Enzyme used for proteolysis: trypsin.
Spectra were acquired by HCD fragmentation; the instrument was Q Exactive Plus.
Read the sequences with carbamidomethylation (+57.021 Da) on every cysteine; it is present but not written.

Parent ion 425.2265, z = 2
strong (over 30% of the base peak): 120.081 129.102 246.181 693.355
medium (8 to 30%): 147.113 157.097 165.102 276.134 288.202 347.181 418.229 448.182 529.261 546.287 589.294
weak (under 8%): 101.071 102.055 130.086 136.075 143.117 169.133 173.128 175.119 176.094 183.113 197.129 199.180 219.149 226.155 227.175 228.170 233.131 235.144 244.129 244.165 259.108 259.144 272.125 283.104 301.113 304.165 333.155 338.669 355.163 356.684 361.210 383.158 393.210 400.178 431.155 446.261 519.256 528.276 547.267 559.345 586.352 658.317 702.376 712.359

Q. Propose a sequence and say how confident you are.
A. GVFQGDVK
Estimated probability: 99%

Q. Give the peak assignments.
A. a2 at 129.102, imm. F at 120.081, y6 at 693.355, y2 at 246.181, y4 at 418.229, b2 at 157.097, int. FQ at 276.134, y1 at 147.113, y5 at 546.287, y5-NH3 at 529.261, y6 2+ at 347.181, int. FQGD at 448.182, y1-NH3 at 130.086, y5-H2O at 528.276, y6-NH3 2+ at 338.669, int. QGD at 301.113, y2-H2O at 228.170, imm. Q at 101.071, b3 at 304.165, y3 at 361.210, int. FQG at 333.155, int. GDV at 272.125

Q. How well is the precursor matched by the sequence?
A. The calculated m/z is 425.2269, so the error is -0.9 ppm.

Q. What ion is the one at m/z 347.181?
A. The signal at m/z 347.181 is annotated y6 2+: the last 6 residues (FQGDVK), charge 2+.

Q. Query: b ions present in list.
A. b2 and b3.

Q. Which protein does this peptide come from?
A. Enoyl-CoA hydratase (AXG93_3545s1120, A0A176VW16), residues 81 to 88.